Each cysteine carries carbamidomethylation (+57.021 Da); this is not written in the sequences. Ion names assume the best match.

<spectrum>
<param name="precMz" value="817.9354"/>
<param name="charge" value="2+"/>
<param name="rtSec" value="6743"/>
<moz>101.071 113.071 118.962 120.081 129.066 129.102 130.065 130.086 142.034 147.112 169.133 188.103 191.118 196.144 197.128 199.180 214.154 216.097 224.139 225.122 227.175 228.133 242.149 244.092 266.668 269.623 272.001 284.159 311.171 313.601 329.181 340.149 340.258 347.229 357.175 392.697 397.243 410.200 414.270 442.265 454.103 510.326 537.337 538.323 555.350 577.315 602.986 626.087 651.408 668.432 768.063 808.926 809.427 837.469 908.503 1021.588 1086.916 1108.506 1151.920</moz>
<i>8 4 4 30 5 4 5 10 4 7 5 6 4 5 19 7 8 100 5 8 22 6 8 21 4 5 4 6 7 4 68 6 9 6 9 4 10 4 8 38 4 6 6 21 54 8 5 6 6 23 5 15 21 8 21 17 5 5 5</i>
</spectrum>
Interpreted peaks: y1 147.112, y3 347.229, y5 577.315, y7 837.469, y8 908.503, y9 1021.588, b2 242.149, b3 357.175, y1-H2O 129.102, y1-NH3 130.086, b2-H2O 224.139, b2-NH3 225.122, b3-NH3 340.149, a1 101.071, a2 214.154, a3 329.181, p-H2O++ 808.926, imm. F 120.081, p-H2O++ iso1 809.427
Proposed peptide: QLDQEIAFLTESLK
Estimated probability: 99%
Monoisotopic mass: 1633.8563 Da | Share of listed intensity explained: 36% | Bond coverage: 8 of 13 | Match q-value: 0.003 | Protein match: BMA-PFD-5, isoform a (bma-pfd-5, A0A0J9Y5W0) | Residues: 26-39 | Organism: Brugia malayi | Precursor neutral mass: 1633.856 Da

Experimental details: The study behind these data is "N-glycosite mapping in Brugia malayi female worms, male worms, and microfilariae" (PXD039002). This one is from Brugia malayi. Sample details: material: whole worms; time: adult female; treatment: PNGase F deglycosylation in 18O water; extract: total tryptic peptides (no enrichment). Protein cleavage by trypsin. Fragmentation: HCD; instrument: Q Exactive.